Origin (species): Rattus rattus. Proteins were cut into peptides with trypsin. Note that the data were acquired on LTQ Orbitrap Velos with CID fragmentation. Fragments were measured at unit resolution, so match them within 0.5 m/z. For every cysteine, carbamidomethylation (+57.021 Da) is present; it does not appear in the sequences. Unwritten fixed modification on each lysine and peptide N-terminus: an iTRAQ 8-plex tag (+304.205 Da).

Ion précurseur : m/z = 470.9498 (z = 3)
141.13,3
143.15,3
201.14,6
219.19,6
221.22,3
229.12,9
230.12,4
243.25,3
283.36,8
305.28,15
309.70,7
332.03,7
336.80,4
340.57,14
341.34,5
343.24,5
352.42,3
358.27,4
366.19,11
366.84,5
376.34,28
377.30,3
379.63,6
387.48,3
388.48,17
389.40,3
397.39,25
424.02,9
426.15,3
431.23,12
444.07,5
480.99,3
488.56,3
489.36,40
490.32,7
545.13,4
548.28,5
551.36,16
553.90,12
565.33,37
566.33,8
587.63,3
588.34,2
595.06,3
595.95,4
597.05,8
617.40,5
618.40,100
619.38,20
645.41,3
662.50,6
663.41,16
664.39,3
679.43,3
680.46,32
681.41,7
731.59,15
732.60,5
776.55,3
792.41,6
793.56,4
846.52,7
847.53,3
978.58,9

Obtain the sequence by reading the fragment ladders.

The precursor appears at m/z 470.9498 with charge 3+; its neutral mass is 1409.828 Da.

b ladder, read from the N-terminal end, beginning with a proton (1.007):
b1 376.34: +375.33 = A with the terminal +304.21
b2 489.36: +113.02 = L/I
b3 618.40: +129.04 = E
b4 731.59: +113.19 = L/I
b5 846.52: +114.93 = D
Step from the last b ion to MH+ less water: 546.30 = perhaps K(+304.21) + N (order unknown)

Combined: ALELD[gap 546.30]. These steps give only the mass of each gap. L stands for leucine or isoleucine, which have the same mass.

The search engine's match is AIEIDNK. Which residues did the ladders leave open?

546.30: NK[iTRAQ8plex], 546.343 by calculation
Whole peptide: calculated 1409.834 Da, measured 1409.828.

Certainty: 0.98
Peak assignments: 283.36 is y2++, 366.19 is b4++, 376.34 is b1, 377.30 is b1 M+1, 388.48 is y4-H2O++, 397.39 is y4++, 424.02 is b5++, 480.99 is b6++, 489.36 is b2, 490.32 is b2 M+1, 565.33 is y2, 566.33 is y2 M+1, 618.40 is b3, 619.38 is b3 M+1, 662.50 is y3-H2O, 663.41 is y3-NH3, 664.39 is y3-NH3 M+1, 680.46 is y3, 681.41 is y3 M+1, 731.59 is b4, 732.60 is b4 M+1, 846.52 is b5, 847.53 is b5 M+1